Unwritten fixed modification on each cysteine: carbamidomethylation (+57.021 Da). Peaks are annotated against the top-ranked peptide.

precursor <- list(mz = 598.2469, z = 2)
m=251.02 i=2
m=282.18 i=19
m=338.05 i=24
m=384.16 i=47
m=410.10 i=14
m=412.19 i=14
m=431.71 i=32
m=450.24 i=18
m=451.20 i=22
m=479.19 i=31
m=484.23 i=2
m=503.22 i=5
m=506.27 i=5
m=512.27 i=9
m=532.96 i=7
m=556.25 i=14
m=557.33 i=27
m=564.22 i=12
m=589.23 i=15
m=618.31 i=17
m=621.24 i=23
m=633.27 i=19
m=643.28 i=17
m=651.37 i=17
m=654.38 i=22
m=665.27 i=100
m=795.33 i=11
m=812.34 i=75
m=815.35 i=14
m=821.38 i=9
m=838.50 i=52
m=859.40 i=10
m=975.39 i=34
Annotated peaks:
564.22: y(5)
665.27: y(6) +T
812.34: y(7) +F
975.39: y(8) +Y
384.16: b(3) +GYY
412.19: internal YFT
Best candidate: GYYFTGDGCR
Est. probability: 90%
Theoretical neutral mass: 1194.4764 Da
Cleavages seen: 4 of 9
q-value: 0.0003
Neutral mass: 1194.479 Da

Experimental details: The proteins had been digested by trypsin. Acquired on Q Exactive.